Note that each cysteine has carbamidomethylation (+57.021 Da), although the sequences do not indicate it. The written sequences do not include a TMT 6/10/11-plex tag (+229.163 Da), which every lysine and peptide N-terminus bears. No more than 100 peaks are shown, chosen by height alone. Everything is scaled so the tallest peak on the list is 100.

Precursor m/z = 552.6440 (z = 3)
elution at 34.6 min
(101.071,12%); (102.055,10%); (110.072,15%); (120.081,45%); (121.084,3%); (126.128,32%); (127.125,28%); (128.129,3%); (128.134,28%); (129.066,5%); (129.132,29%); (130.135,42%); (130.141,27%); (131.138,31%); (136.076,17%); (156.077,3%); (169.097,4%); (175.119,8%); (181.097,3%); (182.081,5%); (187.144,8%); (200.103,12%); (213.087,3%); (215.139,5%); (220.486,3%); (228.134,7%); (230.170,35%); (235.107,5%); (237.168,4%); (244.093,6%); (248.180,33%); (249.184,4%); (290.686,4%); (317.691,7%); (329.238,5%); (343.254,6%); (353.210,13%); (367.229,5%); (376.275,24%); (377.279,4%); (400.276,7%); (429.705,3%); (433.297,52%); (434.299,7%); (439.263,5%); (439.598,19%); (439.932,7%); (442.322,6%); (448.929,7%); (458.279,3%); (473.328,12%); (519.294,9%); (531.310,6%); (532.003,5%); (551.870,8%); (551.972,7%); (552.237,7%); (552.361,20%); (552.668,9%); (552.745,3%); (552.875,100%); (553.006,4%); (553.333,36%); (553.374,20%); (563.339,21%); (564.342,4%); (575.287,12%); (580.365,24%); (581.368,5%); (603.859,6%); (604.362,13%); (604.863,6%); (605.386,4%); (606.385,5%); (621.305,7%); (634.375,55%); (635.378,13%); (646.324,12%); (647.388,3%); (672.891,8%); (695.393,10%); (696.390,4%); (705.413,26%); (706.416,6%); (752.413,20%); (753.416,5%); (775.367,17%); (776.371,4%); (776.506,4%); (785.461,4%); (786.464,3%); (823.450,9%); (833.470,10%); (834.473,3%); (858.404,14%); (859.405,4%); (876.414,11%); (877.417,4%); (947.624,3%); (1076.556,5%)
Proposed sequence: GLYAAQAGDFGK - almost certain, 99%
Elemental formula: C70[13C]8H120N16[15N]2O21
Mass error: +1.0 ppm
Intensity explained: 52%
Bonds covered: 10 of 11
Annotated peaks: [(101.07, "Imm-Q"), (120.08, "Imm-F"), (121.08, "Imm-F iso1"), (126.13, "reporter ion"), (127.13, "reporter ion"), (128.13, "reporter ion"), (128.13, "reporter ion"), (129.13, "reporter ion"), (130.14, "reporter ion"), (130.14, "reporter ion"), (131.14, "reporter ion"), (136.08, "Imm-Y"), (230.17, "whole tag"), (244.09, "int. AGD"), (290.69, "y3++"), (376.28, "y1+"), (377.28, "y1+ iso1"), (400.28, "b2+"), (433.30, "y2+"), (434.30, "y2+ iso1"), (563.34, "b3+"), (564.34, "b3+ iso1"), (580.37, "y3+"), (581.37, "y3+ iso1"), (634.38, "b4+"), (635.38, "b4+ iso1"), (695.39, "y4+"), (696.39, "y4+ iso1"), (705.41, "b5+"), (706.42, "b5+ iso1"), (752.41, "y5+"), (753.42, "y5+ iso1"), (823.45, "y6+"), (833.47, "b6+"), (834.47, "b6+ iso1"), (1076.56, "b9+")]

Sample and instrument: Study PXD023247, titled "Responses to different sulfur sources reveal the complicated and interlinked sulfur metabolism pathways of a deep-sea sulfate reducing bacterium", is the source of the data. Organism of origin: Oceanidesulfovibrio marinus. Experimental condition: run type: fraction series; strain: CS1; material: cells. Proteolytic enzyme: trypsin. How were the spectra acquired? On Q Exactive Plus, using HCD.